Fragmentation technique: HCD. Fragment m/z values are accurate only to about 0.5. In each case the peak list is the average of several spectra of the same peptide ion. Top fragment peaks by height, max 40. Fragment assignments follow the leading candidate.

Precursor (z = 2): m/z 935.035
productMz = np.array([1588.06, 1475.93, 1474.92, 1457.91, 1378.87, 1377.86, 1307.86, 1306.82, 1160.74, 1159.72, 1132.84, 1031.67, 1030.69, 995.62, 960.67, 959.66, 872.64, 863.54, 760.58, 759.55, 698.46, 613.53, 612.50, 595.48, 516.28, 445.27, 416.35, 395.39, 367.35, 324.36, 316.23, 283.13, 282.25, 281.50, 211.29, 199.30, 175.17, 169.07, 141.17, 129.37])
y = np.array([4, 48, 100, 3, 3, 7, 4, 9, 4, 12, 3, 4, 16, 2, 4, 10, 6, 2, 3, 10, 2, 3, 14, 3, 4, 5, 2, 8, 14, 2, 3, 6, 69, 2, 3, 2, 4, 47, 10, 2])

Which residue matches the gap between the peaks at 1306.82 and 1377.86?
Peak-to-peak difference 71.04; matches alanine (A), residue mass 71.04.

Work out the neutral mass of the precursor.
(m/z − 1.00728) × 2 = 1868.055 Da.

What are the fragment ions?
141.17,a2
169.07,b2
175.17,y1
282.25,b3
367.35,a4
395.39,b4
416.35,y3
595.48,y5-NH3
612.50,y5
613.53,y5 iso1
759.55,y6
760.58,y6 iso1
872.64,y7
959.66,y8
960.67,y8 iso1
1030.69,y9
1031.67,y9 iso1
1159.72,y10
1160.74,y10 iso1
1306.82,y11
1307.86,y11 iso1
1377.86,y12
1378.87,y12 iso1
1457.91,y13-NH3
1474.92,y13
1475.93,y13 iso1
1588.06,y14

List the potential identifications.
PALLPAFEASLFPVLQR
Confidence in the match: high, 99%